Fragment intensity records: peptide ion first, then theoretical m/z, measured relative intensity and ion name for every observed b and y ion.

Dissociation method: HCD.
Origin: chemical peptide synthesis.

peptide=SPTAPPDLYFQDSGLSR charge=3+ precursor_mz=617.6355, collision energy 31
  m_z=175.119, intensity=12, label=y1
  m_z=185.092, intensity=8, label=b2
  m_z=262.151, intensity=9, label=y2
  m_z=432.257, intensity=22, label=y4
  m_z=455.225, intensity=7, label=y8(2+)
  m_z=519.289, intensity=52, label=y5
  m_z=634.315, intensity=100, label=y6
  m_z=666.309, intensity=11, label=b7
  m_z=747.865, intensity=21, label=y13(2+)
  m_z=762.374, intensity=92, label=y7
  m_z=779.393, intensity=41, label=b8
  m_z=909.442, intensity=61, label=y8
  m_z=1072.506, intensity=11, label=y9

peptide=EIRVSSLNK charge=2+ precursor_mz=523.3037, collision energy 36
  m_z=147.113, intensity=64, label=y1
  m_z=261.156, intensity=50, label=y2
  m_z=374.240, intensity=2, label=y3
  m_z=399.235, intensity=22, label=b3
  m_z=458.782, intensity=16, label=y8(2+)
  m_z=461.272, intensity=2, label=y4
  m_z=498.303, intensity=7, label=b4
  m_z=548.304, intensity=9, label=y5
  m_z=585.336, intensity=13, label=b5
  m_z=647.372, intensity=6, label=y6
  m_z=672.367, intensity=100, label=b6
  m_z=785.452, intensity=92, label=b7
  m_z=803.473, intensity=12, label=y7
  m_z=899.495, intensity=67, label=b8

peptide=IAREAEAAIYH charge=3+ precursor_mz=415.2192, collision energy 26
  m_z=156.077, intensity=79, label=y1
  m_z=185.128, intensity=6, label=b2
  m_z=216.616, intensity=3, label=y3(2+)
  m_z=252.134, intensity=5, label=y4(2+)
  m_z=271.158, intensity=5, label=b5(2+)
  m_z=287.653, intensity=7, label=y5(2+)
  m_z=319.140, intensity=61, label=y2
  m_z=335.680, intensity=12, label=b6(2+)
  m_z=341.230, intensity=2, label=b3
  m_z=371.198, intensity=6, label=b7(2+)
  m_z=432.224, intensity=37, label=y3
  m_z=470.272, intensity=5, label=b4
  m_z=503.261, intensity=44, label=y4
  m_z=530.265, intensity=12, label=y9(2+)
  m_z=541.309, intensity=27, label=b5
  m_z=565.783, intensity=100, label=y10(2+)
  m_z=574.298, intensity=40, label=y5
  m_z=670.352, intensity=58, label=b6
  m_z=703.341, intensity=4, label=y6
  m_z=741.389, intensity=28, label=b7
  m_z=812.426, intensity=22, label=b8
  m_z=925.510, intensity=3, label=b9

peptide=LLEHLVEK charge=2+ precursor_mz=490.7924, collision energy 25
  m_z=147.113, intensity=16, label=y1
  m_z=227.175, intensity=39, label=b2
  m_z=276.155, intensity=9, label=y2
  m_z=313.187, intensity=3, label=y5(2+)
  m_z=353.218, intensity=1, label=b6(2+)
  m_z=356.218, intensity=5, label=b3
  m_z=375.224, intensity=9, label=y3
  m_z=377.708, intensity=19, label=y6(2+)
  m_z=417.740, intensity=1, label=b7(2+)
  m_z=434.250, intensity=44, label=y7(2+)
  m_z=488.308, intensity=12, label=y4
  m_z=493.277, intensity=7, label=b4
  m_z=606.361, intensity=10, label=b5
  m_z=625.367, intensity=31, label=y5
  m_z=705.429, intensity=13, label=b6
  m_z=754.409, intensity=100, label=y6
  m_z=834.472, intensity=17, label=b7
  m_z=867.493, intensity=24, label=y7

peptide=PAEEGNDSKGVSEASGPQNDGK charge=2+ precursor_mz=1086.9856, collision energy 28
  m_z=433.204, intensity=25, label=y4
  m_z=658.315, intensity=42, label=y6
  m_z=713.274, intensity=100, label=b7
  m_z=715.337, intensity=46, label=y7
  m_z=802.369, intensity=53, label=y8
  m_z=873.406, intensity=38, label=y9
  m_z=928.401, intensity=62, label=b9
  m_z=985.422, intensity=68, label=b10
  m_z=1002.941, intensity=45, label=y20(2+)
  m_z=1084.491, intensity=53, label=b11
  m_z=1089.481, intensity=54, label=y11
  m_z=1245.571, intensity=64, label=y13
  m_z=1300.565, intensity=36, label=b13
  m_z=1371.602, intensity=44, label=b14
  m_z=1460.698, intensity=62, label=y15
  m_z=1740.767, intensity=29, label=b18

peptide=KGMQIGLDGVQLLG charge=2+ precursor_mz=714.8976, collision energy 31
  m_z=189.123, intensity=42, label=y2
  m_z=302.207, intensity=10, label=y3
  m_z=445.223, intensity=9, label=b4
  m_z=450.734, intensity=17, label=b9(2+)
  m_z=500.268, intensity=30, label=b10(2+)
  m_z=558.307, intensity=21, label=b5
  m_z=564.298, intensity=45, label=b11(2+)
  m_z=615.328, intensity=4, label=b6
  m_z=620.840, intensity=39, label=b12(2+)
  m_z=728.412, intensity=14, label=b7
  m_z=843.439, intensity=13, label=b8
  m_z=900.461, intensity=67, label=b9
  m_z=999.529, intensity=70, label=b10
  m_z=1127.588, intensity=100, label=b11
  m_z=1240.672, intensity=42, label=b12

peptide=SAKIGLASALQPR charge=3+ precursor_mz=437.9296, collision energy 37
  m_z=136.589, intensity=1, label=y2(2+)
  m_z=159.076, intensity=20, label=b2
  m_z=175.119, intensity=36, label=y1
  m_z=200.619, intensity=1, label=y3(2+)
  m_z=257.161, intensity=4, label=y4(2+)
  m_z=272.172, intensity=78, label=y2
  m_z=287.171, intensity=6, label=b3
  m_z=321.203, intensity=1, label=b7(2+)
  m_z=364.719, intensity=1, label=b8(2+)
  m_z=400.230, intensity=57, label=y3
  m_z=457.277, intensity=25, label=b5
  m_z=513.309, intensity=100, label=y10(2+)
  m_z=513.314, intensity=100, label=y4
  m_z=570.361, intensity=26, label=b6
  m_z=577.356, intensity=1, label=y11(2+)
  m_z=584.352, intensity=49, label=y5
  m_z=641.398, intensity=14, label=b7
  m_z=671.383, intensity=61, label=y6
  m_z=728.430, intensity=5, label=b8
  m_z=742.421, intensity=13, label=y7
  m_z=799.467, intensity=2, label=b9
  m_z=912.526, intensity=6, label=y9
  m_z=1025.610, intensity=2, label=y10

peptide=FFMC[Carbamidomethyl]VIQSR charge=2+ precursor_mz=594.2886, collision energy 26
  m_z=175.119, intensity=3, label=y1
  m_z=262.151, intensity=10, label=y2
  m_z=295.144, intensity=56, label=b2
  m_z=381.700, intensity=5, label=y6(2+)
  m_z=390.210, intensity=18, label=y3
  m_z=426.185, intensity=7, label=b3
  m_z=447.220, intensity=27, label=y7(2+)
  m_z=503.294, intensity=35, label=y4
  m_z=520.754, intensity=9, label=y8(2+)
  m_z=586.215, intensity=4, label=b4
  m_z=602.362, intensity=37, label=y5
  m_z=685.284, intensity=3, label=b5
  m_z=762.393, intensity=71, label=y6
  m_z=798.368, intensity=2, label=b6
  m_z=893.433, intensity=100, label=y7
  m_z=926.426, intensity=1, label=b7
  m_z=1040.502, intensity=8, label=y8

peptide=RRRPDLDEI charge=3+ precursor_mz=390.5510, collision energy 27
  m_z=132.102, intensity=30, label=y1
  m_z=235.159, intensity=3, label=b3(2+)
  m_z=341.199, intensity=41, label=b5(2+)
  m_z=397.741, intensity=7, label=b6(2+)
  m_z=455.254, intensity=100, label=b7(2+)
  m_z=519.776, intensity=42, label=b8(2+)

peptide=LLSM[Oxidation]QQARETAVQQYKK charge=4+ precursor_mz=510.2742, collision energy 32
  m_z=147.113, intensity=35, label=y1
  m_z=227.175, intensity=32, label=b2
  m_z=275.208, intensity=18, label=y2
  m_z=314.207, intensity=3, label=b3
  m_z=347.698, intensity=4, label=y5(2+)
  m_z=397.232, intensity=10, label=y6(2+)
  m_z=438.271, intensity=12, label=y3
  m_z=441.246, intensity=2, label=y11(3+)
  m_z=461.243, intensity=4, label=b4
  m_z=483.274, intensity=4, label=y8(2+)
  m_z=526.618, intensity=5, label=y13(3+)
  m_z=537.274, intensity=3, label=b9(2+)
  m_z=566.330, intensity=16, label=y4
  m_z=575.630, intensity=19, label=y14(3+)
  m_z=587.798, intensity=5, label=b10(2+)
  m_z=589.301, intensity=2, label=b5
  m_z=604.640, intensity=74, label=y15(3+)
  m_z=623.316, intensity=4, label=b11(2+)
  m_z=625.846, intensity=10, label=y10(2+)
  m_z=631.328, intensity=3, label=b16(3+)
  m_z=642.335, intensity=19, label=y16(3+)
  m_z=661.365, intensity=33, label=y11(2+)
  m_z=694.388, intensity=25, label=y5
  m_z=725.394, intensity=38, label=y12(2+)
  m_z=789.423, intensity=100, label=y13(2+)
  m_z=793.457, intensity=15, label=y6
  m_z=862.941, intensity=14, label=y14(2+)
  m_z=864.494, intensity=12, label=y7
  m_z=906.457, intensity=22, label=y15(2+)
  m_z=965.541, intensity=4, label=y8
  m_z=1094.584, intensity=3, label=y9

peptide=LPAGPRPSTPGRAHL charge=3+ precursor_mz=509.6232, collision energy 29
  m_z=132.102, intensity=3, label=y1
  m_z=211.144, intensity=8, label=b2
  m_z=269.161, intensity=1, label=y2
  m_z=282.181, intensity=2, label=b3
  m_z=296.682, intensity=1, label=b6(2+)
  m_z=325.690, intensity=9, label=y6(2+)
  m_z=339.203, intensity=1, label=b4
  m_z=340.198, intensity=1, label=y3
  m_z=376.214, intensity=1, label=y7(2+)
  m_z=439.248, intensity=2, label=b9(2+)
  m_z=468.257, intensity=1, label=y9(2+)
  m_z=553.320, intensity=1, label=y5
  m_z=594.336, intensity=1, label=b12(2+)
  m_z=594.833, intensity=7, label=y11(2+)
  m_z=623.344, intensity=38, label=y12(2+)
  m_z=650.373, intensity=12, label=y6
  m_z=658.863, intensity=100, label=y13(2+)
  m_z=698.384, intensity=3, label=b14(2+)
  m_z=707.389, intensity=64, label=y14(2+)
  m_z=877.489, intensity=1, label=b9
  m_z=935.506, intensity=1, label=y9

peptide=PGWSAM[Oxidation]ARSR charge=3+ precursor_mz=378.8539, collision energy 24
  m_z=155.081, intensity=11, label=b2
  m_z=175.119, intensity=2, label=y1
  m_z=318.666, intensity=1, label=y5(2+)
  m_z=341.161, intensity=3, label=b3
  m_z=354.185, intensity=3, label=y6(2+)
  m_z=397.701, intensity=20, label=y7(2+)
  m_z=490.740, intensity=37, label=y8(2+)
  m_z=519.251, intensity=100, label=y9(2+)